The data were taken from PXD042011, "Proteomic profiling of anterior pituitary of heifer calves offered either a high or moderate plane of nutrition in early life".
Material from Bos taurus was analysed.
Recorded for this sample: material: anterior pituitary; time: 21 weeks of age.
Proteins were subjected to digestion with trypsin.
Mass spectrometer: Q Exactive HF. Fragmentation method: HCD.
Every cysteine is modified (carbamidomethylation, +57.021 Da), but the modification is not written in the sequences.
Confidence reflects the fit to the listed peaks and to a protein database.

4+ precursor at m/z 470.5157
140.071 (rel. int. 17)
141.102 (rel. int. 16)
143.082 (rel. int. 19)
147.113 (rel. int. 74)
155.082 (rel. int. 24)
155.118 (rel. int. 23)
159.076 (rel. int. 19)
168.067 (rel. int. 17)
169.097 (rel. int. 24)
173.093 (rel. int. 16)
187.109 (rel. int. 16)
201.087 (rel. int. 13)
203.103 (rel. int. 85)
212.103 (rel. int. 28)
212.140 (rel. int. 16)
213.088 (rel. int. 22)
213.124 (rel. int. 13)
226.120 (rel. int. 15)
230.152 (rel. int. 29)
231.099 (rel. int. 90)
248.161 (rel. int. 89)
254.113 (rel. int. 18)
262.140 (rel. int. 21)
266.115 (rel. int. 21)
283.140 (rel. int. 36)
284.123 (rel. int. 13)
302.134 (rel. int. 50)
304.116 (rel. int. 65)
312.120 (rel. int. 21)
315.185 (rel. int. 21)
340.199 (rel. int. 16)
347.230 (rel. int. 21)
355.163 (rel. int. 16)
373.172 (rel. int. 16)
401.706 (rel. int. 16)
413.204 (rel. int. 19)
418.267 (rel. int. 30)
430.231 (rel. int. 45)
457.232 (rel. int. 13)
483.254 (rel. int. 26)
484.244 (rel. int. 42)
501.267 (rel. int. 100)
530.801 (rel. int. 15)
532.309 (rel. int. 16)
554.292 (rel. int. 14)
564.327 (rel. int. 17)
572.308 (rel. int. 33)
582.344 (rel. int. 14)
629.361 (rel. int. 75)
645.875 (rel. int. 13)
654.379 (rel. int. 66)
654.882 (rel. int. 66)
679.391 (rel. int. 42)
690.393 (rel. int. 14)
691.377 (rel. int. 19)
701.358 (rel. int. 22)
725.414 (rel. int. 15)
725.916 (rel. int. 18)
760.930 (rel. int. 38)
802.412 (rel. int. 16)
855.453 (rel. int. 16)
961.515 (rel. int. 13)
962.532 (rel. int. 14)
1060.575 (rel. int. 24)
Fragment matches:
147.113,y1 +K
248.161,y2 +T
347.230,y3 +V
418.267,y4 +A
532.309,y5 +N
629.361,y6 +P
315.185,y6^2+
855.453,y8 +PE
654.379,y12^2+
725.414,y14^2+ +AA
760.930,y15^2+ +A
230.152,b2 +KT
430.231,b4 +EA
501.267,b5 +A
572.308,b6 +A
212.140,b2-H2O
213.124,b2-NH3
413.204,b4-NH3
483.254,b5-H2O
484.244,b5-NH3
554.292,b6-H2O
141.102,internal AP-CO
143.082,internal AA
169.097,internal AP
173.093,internal EA-CO
201.087,internal EA
203.103,internal TE-CO
212.103,internal PN
213.088,internal TE-H2O
231.099,internal TE
283.140,internal PNA
284.123,internal TEA-H2O
302.134,internal TEA
373.172,internal TEAA
679.391,internal PARKPE
654.882,y12^2+ iso1
725.916,y14^2+ iso1
Putative peptide: KTEAAAPARKPEPNAVTK
Posterior probability: 99%
Modified residues: none
Calculated mass: 1878.0323 Da
Mass error: +0.7 ppm
Matched intensity: 72%
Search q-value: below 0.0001
Observed mass: 1878.034 Da
Order not shown by the fragments: K1-T2, P7-K10, P11-E12